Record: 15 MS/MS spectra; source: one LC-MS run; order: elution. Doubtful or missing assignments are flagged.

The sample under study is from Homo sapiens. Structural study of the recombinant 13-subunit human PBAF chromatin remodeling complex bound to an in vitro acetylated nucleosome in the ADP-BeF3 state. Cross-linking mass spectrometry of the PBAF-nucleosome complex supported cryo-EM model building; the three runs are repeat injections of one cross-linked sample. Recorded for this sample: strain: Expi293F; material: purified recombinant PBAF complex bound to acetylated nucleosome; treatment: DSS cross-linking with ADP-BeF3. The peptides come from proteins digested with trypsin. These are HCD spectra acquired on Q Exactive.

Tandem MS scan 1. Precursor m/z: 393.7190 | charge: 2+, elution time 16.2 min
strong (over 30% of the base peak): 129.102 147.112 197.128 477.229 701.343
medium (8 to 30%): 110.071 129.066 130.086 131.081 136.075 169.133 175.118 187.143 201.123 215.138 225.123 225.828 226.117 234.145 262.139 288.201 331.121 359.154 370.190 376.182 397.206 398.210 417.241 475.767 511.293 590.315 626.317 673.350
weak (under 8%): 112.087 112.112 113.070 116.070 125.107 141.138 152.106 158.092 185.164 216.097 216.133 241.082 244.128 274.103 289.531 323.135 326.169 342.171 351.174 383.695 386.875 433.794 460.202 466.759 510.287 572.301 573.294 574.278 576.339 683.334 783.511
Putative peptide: IT[Dehydrated]ITNDK
Est. probability: 0.90
Also possible: none found
Peak labels:
129.102 y1-18
130.086 y1-17
147.112 y1
169.133 a2
197.128 b2
244.128 y2-18
262.139 y2
331.121 int. TND
359.154 y3-17
376.182 y3
460.202 y4-17
477.229 y4
572.301 y5-18
590.315 y5
673.350 y6

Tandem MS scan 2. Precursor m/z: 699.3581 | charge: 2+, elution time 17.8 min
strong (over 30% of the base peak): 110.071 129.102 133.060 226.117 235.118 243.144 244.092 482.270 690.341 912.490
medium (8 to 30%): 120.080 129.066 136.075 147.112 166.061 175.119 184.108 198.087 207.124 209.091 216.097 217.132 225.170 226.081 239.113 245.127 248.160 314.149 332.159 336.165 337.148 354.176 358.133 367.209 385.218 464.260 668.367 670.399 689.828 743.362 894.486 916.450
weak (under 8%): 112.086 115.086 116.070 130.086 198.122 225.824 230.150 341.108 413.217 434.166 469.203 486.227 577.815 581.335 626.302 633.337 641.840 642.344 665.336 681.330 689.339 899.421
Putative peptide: N[Deamidated]QNKPFSVPHTK
Est. probability: 0.85
Also possible: NQ[Deamidated]NKPFSVPHTK 0.10
Too few site-determining ions to place the modification firmly.
Peak labels, assuming the first:
110.071 immonium H
120.080 immonium F
129.102 y1-18
130.086 y1-17
147.112 y1
207.124 int. PH-28
216.097 a2
217.132 int. PF-28
226.081 b2-18
230.150 y2-18
235.118 int. PH
239.113 int. HT
243.144 int. NK
244.092 b2
245.127 int. PF
248.160 y2
314.149 int. PFS-18
332.159 int. PFS
336.165 int. PHT
341.108 b3-17
358.133 b3
367.209 y3-18
385.218 y3
464.260 y4-18
469.203 b4-17
482.270 y4
486.227 b4
577.815 y10^2
581.335 y5
626.302 b11^2
633.337 y11-17^2
641.840 y11^2
642.344 y11^2+i
665.336 int. PFSVPH
668.367 y6
894.486 y8-18
899.421 b8-17
912.490 y8
916.450 b8

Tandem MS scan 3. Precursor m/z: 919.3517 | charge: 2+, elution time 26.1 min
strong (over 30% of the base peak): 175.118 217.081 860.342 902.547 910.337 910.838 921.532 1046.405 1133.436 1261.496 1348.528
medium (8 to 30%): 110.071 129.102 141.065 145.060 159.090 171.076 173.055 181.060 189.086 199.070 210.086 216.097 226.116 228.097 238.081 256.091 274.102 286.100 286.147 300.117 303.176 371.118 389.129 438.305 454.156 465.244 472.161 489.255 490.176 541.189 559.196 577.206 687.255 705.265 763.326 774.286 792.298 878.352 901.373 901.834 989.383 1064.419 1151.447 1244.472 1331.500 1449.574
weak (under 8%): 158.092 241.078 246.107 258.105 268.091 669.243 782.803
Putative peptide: DGTDTSQSGED[Dehydrated]GGC[Carbamidomethyl]WQR
Est. probability: 0.70
Also possible: DGTDTSQSGE[Dehydrated]DGGC[Carbamidomethyl]WQR 0.20
Too few site-determining ions to place the modification firmly.
Peak labels, assuming the first:
145.060 a2
158.092 y1-17
159.090 immonium W
171.076 int. TS-18
173.055 b2
175.118 y1
189.086 int. TS
199.070 int. TD-18
216.097 int. SQ
217.081 int. TD
246.107 a3
256.091 b3-18
274.102 b3
286.147 y2-17
303.176 y2
371.118 b4-18
389.129 b4
472.161 b5-18
489.255 y3
490.176 b5
559.196 b6-18
577.206 b6
687.255 b7-18
705.265 b7
763.326 y6
774.286 b8-18
782.803 y14^2
792.298 b8
860.342 y7
910.838 parent-17^2
989.383 y8
1046.405 y9
1133.436 y10
1244.472 y11-17
1261.496 y11
1331.500 y12-17
1348.528 y12
1449.574 y13

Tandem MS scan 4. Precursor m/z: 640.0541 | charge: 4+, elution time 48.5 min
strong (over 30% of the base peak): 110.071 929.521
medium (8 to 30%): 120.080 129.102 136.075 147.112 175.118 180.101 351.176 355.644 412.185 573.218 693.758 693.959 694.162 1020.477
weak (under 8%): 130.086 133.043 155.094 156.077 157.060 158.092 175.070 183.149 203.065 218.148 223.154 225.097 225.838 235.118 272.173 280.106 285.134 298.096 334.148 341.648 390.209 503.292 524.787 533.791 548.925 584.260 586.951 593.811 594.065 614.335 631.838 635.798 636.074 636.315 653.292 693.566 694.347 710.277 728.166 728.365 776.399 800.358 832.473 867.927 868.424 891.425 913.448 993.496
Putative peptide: HC[Carbamidomethyl]FQHILLN[Deamidated]HSQQLFSSC[Carbamidomethyl]TAK
Est. probability: 0.65
Also possible: HC[Carbamidomethyl]FQHILLNHSQQ[Deamidated]LFSSC[Carbamidomethyl]TAK 0.10; HC[Carbamidomethyl]FQHILLNHSQ[Deamidated]QLFSSC[Carbamidomethyl]TAK 0.10; something else 0.15
Too few site-determining ions to place the modification firmly.
Peak labels, assuming the first:
110.071 immonium H
120.080 immonium F
129.102 y1-18
130.086 y1-17
133.043 immonium C(cam)
147.112 y1
218.148 y2
298.096 b2
355.644 b5^2
412.185 b6^2
548.925 b13^3
573.218 b4
635.798 parent-17^4
653.292 y6
710.277 b5
800.358 y7
867.927 y15^2
868.424 y15^2+i
913.448 y8

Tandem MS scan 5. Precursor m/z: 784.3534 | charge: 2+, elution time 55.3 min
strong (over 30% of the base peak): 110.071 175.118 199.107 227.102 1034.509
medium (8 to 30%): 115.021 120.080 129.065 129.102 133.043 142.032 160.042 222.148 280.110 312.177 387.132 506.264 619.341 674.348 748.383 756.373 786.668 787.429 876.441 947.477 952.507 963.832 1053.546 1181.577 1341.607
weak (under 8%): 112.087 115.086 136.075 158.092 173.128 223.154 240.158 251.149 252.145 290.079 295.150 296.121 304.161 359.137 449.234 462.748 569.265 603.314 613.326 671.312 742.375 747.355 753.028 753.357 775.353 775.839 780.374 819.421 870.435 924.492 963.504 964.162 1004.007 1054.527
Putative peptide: PEC[Carbamidomethyl]FSAGAEIGHHR
Est. probability: 0.99
Also possible: none found
Peak labels:
110.071 immonium H
112.087 immonium R-17
120.080 immonium F
129.065 int. AG
133.043 immonium C(cam)
158.092 y1-17
175.118 y1
199.107 a2
227.102 b2
290.079 int. EC[Carbamidomethyl]
295.150 y2-17
312.177 y2
359.137 a3
387.132 b3
449.234 y3
619.341 y5
671.312 y12^2
748.383 y6
775.353 parent-18^2
775.839 parent-17^2
819.421 y7
876.441 y8
947.477 y9
1034.509 y10
1181.577 y11
1341.607 y12

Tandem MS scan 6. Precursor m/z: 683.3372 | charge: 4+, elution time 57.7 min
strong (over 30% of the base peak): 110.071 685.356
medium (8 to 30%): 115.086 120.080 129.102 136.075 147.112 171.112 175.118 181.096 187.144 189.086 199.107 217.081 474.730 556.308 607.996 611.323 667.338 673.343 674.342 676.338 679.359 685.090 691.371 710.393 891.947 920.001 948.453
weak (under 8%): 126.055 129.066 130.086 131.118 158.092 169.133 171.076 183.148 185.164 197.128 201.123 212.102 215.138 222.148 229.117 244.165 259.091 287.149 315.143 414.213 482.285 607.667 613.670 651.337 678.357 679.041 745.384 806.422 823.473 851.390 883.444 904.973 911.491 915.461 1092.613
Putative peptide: QWVPTLPNSSHHLDAVPC[Carbamidomethyl]STTINR
Est. probability: 0.90
Also possible: none found
Peak labels:
110.071 immonium H
158.092 y1-17
175.118 y1
287.149 a2
315.143 b2
414.213 b3
474.730 y8^2
674.342 y6-17
691.371 y6
891.947 b16^2
948.453 y8

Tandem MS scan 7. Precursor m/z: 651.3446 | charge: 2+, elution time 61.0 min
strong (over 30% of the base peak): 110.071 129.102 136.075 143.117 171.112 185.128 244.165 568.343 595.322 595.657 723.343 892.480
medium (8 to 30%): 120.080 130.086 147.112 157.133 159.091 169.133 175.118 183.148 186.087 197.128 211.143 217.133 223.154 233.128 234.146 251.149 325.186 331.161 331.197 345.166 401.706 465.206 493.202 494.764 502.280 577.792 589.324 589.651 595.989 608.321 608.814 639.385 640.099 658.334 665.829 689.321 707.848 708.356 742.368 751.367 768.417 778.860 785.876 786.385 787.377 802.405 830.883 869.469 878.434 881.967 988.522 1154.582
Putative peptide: IAEPFYHLPSK
Est. probability: 0.65
Also possible: something else 0.35
Peak labels:
110.071 immonium H
120.080 immonium F
129.102 y1-18
130.086 y1-17
136.075 immonium Y
147.112 y1
157.133 a2
185.128 b2
234.146 y2
331.197 y3
494.764 y8^2
658.334 int. PFYHL
988.522 y8

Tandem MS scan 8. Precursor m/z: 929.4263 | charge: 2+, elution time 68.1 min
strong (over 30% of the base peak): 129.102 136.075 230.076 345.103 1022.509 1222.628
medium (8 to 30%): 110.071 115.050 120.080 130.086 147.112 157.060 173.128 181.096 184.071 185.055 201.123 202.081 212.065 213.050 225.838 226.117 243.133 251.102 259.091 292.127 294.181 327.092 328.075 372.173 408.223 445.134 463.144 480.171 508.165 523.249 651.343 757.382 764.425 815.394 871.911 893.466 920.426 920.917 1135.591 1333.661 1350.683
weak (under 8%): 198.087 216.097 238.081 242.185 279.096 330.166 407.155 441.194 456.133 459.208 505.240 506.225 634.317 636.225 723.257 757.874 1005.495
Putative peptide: N[Deamidated]NDYQSIEELKDNFK
Est. probability: 0.80
Also possible: NN[Deamidated]DYQSIEELKDNFK 0.15
Too few site-determining ions to place the modification firmly.
Peak labels, assuming the first:
120.080 immonium F
129.102 y1-18
130.086 y1-17
136.075 immonium Y
147.112 y1
173.128 int. SI-28
198.087 int. QS-18
201.123 int. SI
202.081 a2
212.065 b2-18
213.050 b2-17
216.097 int. QS
230.076 b2
242.185 int. LK
243.133 int. IE
251.102 int. DY-28
259.091 int. EE
279.096 int. DY
292.127 int. YQ
294.181 y2
327.092 b3-18
328.075 b3-17
330.166 int. SIE
345.103 b3
372.173 int. IEE
407.155 int. DYQ
408.223 y3
459.208 int. SIEE
480.171 a4
505.240 y4-18
506.225 y4-17
508.165 b4
523.249 y4
634.317 y5-17
636.225 b5
651.343 y5
723.257 b6
757.382 y12^2
764.425 y6
871.911 y14^2
893.466 y7
920.426 parent-18^2
920.917 parent-17^2
1022.509 y8
1135.591 y9
1222.628 y10
1333.661 y11-17
1350.683 y11

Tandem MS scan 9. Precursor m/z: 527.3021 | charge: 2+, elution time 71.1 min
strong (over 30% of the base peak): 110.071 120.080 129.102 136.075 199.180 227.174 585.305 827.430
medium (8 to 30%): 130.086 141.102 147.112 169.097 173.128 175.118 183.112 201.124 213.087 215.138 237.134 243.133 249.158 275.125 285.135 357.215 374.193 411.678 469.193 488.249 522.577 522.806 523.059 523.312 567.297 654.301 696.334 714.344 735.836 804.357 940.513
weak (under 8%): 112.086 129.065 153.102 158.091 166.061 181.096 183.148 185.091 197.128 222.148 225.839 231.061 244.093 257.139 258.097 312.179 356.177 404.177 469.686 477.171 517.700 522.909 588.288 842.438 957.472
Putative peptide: IILEPMD[Dehydrated]LK
Est. probability: 0.85
Also possible: something else 0.15
Peak labels:
129.102 y1-18
130.086 y1-17
147.112 y1
199.180 a2
227.174 b2
357.215 y3
488.249 y4
567.297 y5-18
585.305 y5
696.334 y6-18
714.344 y6
827.430 y7
940.513 y8

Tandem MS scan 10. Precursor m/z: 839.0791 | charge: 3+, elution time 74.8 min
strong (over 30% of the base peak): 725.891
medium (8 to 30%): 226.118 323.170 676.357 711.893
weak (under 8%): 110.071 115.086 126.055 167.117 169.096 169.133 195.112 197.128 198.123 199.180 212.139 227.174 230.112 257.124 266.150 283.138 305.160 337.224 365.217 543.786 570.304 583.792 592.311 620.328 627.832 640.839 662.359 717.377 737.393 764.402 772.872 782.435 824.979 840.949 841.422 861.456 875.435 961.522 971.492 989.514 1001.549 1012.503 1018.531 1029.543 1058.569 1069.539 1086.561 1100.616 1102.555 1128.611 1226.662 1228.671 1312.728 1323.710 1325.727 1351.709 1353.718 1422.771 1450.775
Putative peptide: TPVANQSSNLTATQMSFPVQGVHT
Est. probability: 0.60
Also possible: something else 0.40
Peak labels:
110.071 immonium H
257.124 y2
737.393 y7
971.492 y9
1012.503 b10

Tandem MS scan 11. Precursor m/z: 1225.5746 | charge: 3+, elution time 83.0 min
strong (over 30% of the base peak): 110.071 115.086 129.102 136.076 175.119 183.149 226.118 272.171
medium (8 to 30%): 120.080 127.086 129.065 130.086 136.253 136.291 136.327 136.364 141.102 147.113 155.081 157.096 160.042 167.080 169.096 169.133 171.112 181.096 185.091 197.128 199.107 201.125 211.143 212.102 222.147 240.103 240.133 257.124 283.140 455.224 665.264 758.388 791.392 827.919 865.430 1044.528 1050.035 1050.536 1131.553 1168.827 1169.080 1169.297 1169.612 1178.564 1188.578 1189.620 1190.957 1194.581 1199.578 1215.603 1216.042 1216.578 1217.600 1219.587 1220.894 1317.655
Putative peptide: QNMQYPNPGM[Oxidation]GSAGNLLTEPLQQGSPQMGGQTGLR picked at isotope +1
Est. probability: 0.45
Also possible: QNM[Oxidation]QYPNPGMGSAGNLLTEPLQQGSPQMGGQTGLR picked at isotope +1 0.10; something else 0.45
Too few site-determining ions to place the modification firmly.
Peak labels, assuming the first:
136.076 immonium Y
175.119 y1
665.264 b5
827.919 y16^2
1044.528 y10
1131.553 y11
1188.578 y12

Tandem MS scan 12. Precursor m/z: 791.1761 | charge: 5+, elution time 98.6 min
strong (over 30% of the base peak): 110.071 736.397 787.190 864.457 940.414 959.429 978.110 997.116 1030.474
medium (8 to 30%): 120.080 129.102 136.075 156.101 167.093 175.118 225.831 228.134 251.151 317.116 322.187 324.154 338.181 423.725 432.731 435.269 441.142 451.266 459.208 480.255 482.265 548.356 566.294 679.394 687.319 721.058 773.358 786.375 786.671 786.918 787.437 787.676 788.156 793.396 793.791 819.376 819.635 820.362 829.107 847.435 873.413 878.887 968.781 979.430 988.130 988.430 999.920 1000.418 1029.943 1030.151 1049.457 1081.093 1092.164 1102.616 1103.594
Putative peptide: [Carbamidomethyl]-IC[Carbamidomethyl]NHPYMFQHIEESFSEHLGFTGGIVQGLDLYR
Est. probability: 0.15
Also possible: IC[Carbamidomethyl]NH[Carbamidomethyl]PYMFQHIEESFSEHLGFTGGIVQGLDLYR 0.05; IC[Carbamidomethyl]NHPYMFQH[Carbamidomethyl]IEESFSEHLGFTGGIVQGLDLYR 0.05; something else 0.75
Too few site-determining ions to place the modification firmly.
Peak labels, assuming the first:
110.071 immonium H
120.080 immonium F
136.075 immonium Y
175.118 y1
228.134 int. VQ
251.151 int. HI
338.181 y2
423.725 y7-18^2
432.731 y7^2
451.266 y3
459.208 int. IEES
482.265 y8^2
566.294 y4
736.397 y6
847.435 y7-17
864.457 y7
878.887 b13^2
940.414 b23^3
959.429 b24^3
997.116 b25^3

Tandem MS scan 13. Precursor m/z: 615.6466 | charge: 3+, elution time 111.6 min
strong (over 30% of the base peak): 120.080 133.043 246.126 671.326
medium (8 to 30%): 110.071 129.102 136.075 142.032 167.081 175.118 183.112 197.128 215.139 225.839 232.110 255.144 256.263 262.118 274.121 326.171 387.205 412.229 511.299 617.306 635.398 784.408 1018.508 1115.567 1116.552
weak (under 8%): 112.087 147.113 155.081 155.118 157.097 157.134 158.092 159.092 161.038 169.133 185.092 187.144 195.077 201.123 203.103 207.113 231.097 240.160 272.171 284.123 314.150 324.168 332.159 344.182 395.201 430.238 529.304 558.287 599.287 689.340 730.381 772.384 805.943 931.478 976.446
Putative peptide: not identified

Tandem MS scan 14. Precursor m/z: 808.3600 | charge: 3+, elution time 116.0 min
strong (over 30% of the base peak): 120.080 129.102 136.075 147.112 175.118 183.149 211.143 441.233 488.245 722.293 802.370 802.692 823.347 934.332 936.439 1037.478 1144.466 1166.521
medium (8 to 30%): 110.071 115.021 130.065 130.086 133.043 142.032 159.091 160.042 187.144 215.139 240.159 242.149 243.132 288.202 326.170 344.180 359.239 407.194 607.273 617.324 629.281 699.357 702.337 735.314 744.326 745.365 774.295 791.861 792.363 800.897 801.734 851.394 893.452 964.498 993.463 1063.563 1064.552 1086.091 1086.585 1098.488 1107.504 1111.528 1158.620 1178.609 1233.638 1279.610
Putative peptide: TGDADQWC[Carbamidomethyl]PLLETLTDAEMEK
Est. probability: 0.99
Also possible: none found
Peak labels:
129.102 y1-18
130.086 y1-17
133.043 immonium C(cam)
147.112 y1
159.091 immonium W
326.170 int. LET-18
344.180 int. LET
407.194 y3
607.273 y5
722.293 y6
745.365 y13^2
774.295 b7
802.692 parent-17^3
823.347 y7
934.332 b8
936.439 y8
1037.478 y9
1144.466 b10
1166.521 y10
1279.610 y11

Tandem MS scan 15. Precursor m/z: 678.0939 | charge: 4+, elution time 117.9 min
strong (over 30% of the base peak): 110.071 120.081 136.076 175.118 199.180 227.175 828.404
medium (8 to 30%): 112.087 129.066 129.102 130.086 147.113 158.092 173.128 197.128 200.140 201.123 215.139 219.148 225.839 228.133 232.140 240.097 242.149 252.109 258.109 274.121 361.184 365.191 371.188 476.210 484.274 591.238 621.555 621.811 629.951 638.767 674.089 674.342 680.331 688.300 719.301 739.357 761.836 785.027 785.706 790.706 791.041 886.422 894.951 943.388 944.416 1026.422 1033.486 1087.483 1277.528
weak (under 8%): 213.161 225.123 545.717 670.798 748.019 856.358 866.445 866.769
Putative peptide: LLIQELIHNLFVSVM[Oxidation]SHQDDEGR
Est. probability: 0.99
Also possible: none found
Peak labels:
110.071 immonium H
112.087 immonium R-17
120.081 immonium F
158.092 y1-17
175.118 y1
199.180 a2
200.140 int. NL-28
227.175 b2
228.133 int. NL
232.140 y2
240.097 int. QE-18
242.149 int. IQ
252.109 int. HN
258.109 int. QE
361.184 y3
365.191 int. IHN
476.210 y4
484.274 int. LIQE
545.717 y9^2
591.238 y5
621.555 y21^4
621.811 y21^4+i
638.767 y11^2
688.300 y12^2
719.301 y6
748.019 y19^3
761.836 y13^2
790.706 y20^3
791.041 y20^3+i
828.404 y21^3
856.358 y7
943.388 y8
1026.422 y9-64